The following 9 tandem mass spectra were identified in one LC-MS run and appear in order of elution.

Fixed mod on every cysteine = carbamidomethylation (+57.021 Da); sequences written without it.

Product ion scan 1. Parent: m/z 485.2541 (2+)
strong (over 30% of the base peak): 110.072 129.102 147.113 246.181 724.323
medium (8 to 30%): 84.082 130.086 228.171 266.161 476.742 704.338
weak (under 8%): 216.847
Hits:
- HKIDDDVK (probable, 90%)
Formula: C41H68N12O15
Calculated monoisotopic mass: 968.4927 Da
Bonds covered: 3 of 7
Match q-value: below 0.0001
Peak assignments:
K-NH3 immonium	84.08
H immonium	110.07
y1-H2O	129.10
y1-NH3	130.09
y1	147.11
y2-H2O	228.17
y2	246.18
b2	266.16
parent-NH3++	476.74
y6	704.34
b6	724.32

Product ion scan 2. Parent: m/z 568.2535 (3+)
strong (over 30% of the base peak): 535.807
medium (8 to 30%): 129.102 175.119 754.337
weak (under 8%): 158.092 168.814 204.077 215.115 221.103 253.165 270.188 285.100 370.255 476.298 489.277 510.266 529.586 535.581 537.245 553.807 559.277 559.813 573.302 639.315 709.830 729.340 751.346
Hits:
- M[+15.9949]HGYTNTKDEYTAR (probable, 90%)
Formula: C71H107N21O26S
Calculated monoisotopic mass: 1701.7417 Da
Bonds covered: 5 of 13
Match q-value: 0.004
Peak assignments:
y1-NH3	158.09
y1	175.12
b2-CH4SO	221.10
b2	285.10
y4	510.27
y5	639.32
y12++	709.83
y6	754.34

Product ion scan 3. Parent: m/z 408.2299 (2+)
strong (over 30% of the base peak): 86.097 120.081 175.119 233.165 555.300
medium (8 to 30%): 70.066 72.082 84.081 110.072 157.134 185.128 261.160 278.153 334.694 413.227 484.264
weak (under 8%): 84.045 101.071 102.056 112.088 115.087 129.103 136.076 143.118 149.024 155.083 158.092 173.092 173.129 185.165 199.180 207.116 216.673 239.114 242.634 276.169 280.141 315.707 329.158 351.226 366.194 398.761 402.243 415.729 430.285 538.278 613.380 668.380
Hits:
- FLAAHTR (confident, 99%)
Formula: C37H58N12O9
Calculated monoisotopic mass: 814.4450 Da
Bonds covered: 6 of 6
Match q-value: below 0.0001
Peak assignments:
L/I immonium	86.10
H immonium	110.07
R-NH3 immonium	112.09
F immonium	120.08
LA-CO internal	157.13
y1-NH3	158.09
y1	175.12
LA internal	185.13
a2	233.17
HT internal	239.11
y4++	242.63
b2	261.16
y2	276.17
y5++	278.15
AAH internal	280.14
y6++	334.69
y3	413.23
y4	484.26
y5-NH3	538.28
y5	555.30
y6	668.38

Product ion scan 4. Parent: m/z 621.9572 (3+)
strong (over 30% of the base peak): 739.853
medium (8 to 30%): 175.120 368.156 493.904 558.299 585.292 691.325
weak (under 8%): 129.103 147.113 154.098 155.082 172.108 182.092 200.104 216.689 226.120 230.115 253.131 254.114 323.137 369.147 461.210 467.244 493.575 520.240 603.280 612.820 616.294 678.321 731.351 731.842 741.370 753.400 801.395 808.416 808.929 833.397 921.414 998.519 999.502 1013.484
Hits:
- QAADPPDRPDAGDSGAPAR (confident, 99%)
Formula: C75H118N26O30
Calculated monoisotopic mass: 1862.8507 Da
Bonds covered: 9 of 18
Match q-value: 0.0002
Peak assignments:
y3++	172.11
y1	175.12
b2-H2O	182.09
b2	200.10
GAP internal	226.12
b3-H2O	253.13
b3-NH3	254.11
b4-H2O	368.16
b4-NH3	369.15
y6	558.30
y12++	585.29
parent-NH3+++	616.29
PPDRPD internal	678.32
y14++	691.33
y15-NH3++	731.35
y15++	739.85
y9	801.40
b8-H2O	833.40
y11	1013.48

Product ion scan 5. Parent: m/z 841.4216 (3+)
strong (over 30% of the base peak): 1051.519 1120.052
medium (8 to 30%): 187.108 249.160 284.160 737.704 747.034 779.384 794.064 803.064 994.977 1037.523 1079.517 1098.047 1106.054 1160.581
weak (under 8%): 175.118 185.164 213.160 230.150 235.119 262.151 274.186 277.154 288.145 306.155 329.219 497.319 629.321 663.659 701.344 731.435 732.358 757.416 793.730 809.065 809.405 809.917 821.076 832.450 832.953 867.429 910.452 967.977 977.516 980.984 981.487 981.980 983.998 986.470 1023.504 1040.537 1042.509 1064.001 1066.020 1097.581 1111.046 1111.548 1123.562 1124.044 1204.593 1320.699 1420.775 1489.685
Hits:
- LYYEAARPDGSHELRTELHPAP (probable, 90%)
Formula: C112H168N32O35
Calculated monoisotopic mass: 2521.2350 Da
Bonds covered: 8 of 21
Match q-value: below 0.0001
Peak assignments:
y2	187.11
HP internal	235.12
a2	249.16
b2	277.15
y3	284.16
HPA internal	306.16
b7	867.43
b17-NH3++	986.47
b17++	994.98
b18-H2O++	1042.51
b18++	1051.52
b9	1079.52
b19-H2O++	1111.05
b19-NH3++	1111.55
b19++	1120.05
y20++	1123.56
b13	1489.69

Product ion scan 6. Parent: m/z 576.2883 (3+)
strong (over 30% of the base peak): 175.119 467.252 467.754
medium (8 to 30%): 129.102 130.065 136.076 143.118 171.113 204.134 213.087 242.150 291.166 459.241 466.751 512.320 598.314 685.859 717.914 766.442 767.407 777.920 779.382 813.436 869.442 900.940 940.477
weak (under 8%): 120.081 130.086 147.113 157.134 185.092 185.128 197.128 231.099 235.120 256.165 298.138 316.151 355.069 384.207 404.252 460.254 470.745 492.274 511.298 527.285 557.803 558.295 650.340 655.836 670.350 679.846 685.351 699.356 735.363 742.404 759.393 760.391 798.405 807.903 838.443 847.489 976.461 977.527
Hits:
- ETVSGAELAACHAALAR (probable, 90%)
Formula: C71H119N23O25S
Calculated monoisotopic mass: 1725.8468 Da
Bonds covered: 8 of 16
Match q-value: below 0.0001
Peak assignments:
y1	175.12
b2-H2O	213.09
b2	231.10
y9++	470.75
y10++	527.29
y13++	655.84
y14++	699.36
y7	798.41
y8	869.44
y9	940.48

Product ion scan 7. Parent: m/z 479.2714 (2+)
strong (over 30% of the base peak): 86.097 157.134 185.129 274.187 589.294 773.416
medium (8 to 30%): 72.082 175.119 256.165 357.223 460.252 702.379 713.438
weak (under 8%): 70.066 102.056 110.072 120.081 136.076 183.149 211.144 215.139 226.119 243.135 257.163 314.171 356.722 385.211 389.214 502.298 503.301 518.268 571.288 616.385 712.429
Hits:
- ALAIEADVR (confident, 99%)
Formula: C41H72N12O14
Calculated monoisotopic mass: 956.5291 Da
Bonds covered: 7 of 8
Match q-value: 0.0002
Peak assignments:
V immonium	72.08
L/I immonium	86.10
E immonium	102.06
a2	157.13
y1	175.12
b2	185.13
IE-CO internal	215.14
IE internal	243.14
b3	256.17
y2-NH3	257.16
y2	274.19
AIE internal	314.17
AIEA internal	385.21
y3	389.21
y4	460.25
y5-H2O	571.29
y5	589.29
y6	702.38
y7	773.42

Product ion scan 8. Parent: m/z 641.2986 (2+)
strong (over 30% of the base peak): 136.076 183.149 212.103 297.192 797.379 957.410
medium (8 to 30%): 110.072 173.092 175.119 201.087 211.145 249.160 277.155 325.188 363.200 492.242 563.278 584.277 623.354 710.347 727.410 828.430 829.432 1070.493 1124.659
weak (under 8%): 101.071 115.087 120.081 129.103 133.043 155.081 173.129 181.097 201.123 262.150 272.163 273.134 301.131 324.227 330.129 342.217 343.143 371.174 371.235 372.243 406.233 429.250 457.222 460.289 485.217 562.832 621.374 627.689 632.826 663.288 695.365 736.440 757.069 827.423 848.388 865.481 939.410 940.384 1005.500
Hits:
- GGPLCSFAETSR (confident, 99%)
Formula: C53H84N16O19S
Calculated monoisotopic mass: 1280.5819 Da
Bonds covered: 10 of 11
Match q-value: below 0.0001
Peak assignments:
F immonium	120.08
C(cam) immonium	133.04
GP internal	155.08
AE-CO internal	173.09
y1	175.12
PL-CO internal	183.15
AE internal	201.09
PL internal	211.15
b3	212.10
y2	262.15
a4	297.19
b4	325.19
y3	363.20
PLC internal	371.17
a5	457.22
b5	485.22
y4	492.24
y5	563.28
y10++	584.28
y6	710.35
y7	797.38
y8-NH3	940.38
y8	957.41
y9	1070.49

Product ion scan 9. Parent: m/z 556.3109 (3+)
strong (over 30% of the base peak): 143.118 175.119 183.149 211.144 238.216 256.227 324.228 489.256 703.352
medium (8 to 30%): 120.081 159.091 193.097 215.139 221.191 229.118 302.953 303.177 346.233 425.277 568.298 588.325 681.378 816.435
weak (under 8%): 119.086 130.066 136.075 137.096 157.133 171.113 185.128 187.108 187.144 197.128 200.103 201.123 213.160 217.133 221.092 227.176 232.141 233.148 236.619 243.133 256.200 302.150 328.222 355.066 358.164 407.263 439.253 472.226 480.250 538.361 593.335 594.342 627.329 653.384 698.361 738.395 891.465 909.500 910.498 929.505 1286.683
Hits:
- GIPLLDEILDVWAGR (confident, 99%)
Formula: C77H123N19O22
Calculated monoisotopic mass: 1665.9090 Da
Bonds covered: 10 of 14
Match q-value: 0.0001
Peak assignments:
a2	143.12
W immonium	159.09
b2	171.11
y1	175.12
y2	232.14
y4-NH3++	236.62
y3	303.18
IPL internal	324.23
PLLD internal	439.25
y4-NH3	472.23
y4	489.26
PLLDE internal	568.30
y5	588.33
PLLDEI internal	681.38
y6	703.35
b7	738.40
y7	816.44
y11	1286.68

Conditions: The sample originates from Frankia alni ACN14a. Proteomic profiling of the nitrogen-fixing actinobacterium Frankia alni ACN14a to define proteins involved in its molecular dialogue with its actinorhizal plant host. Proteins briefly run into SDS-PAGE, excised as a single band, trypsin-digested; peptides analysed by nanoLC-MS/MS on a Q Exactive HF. The sample: strain: ACN14a. Protease: trypsin.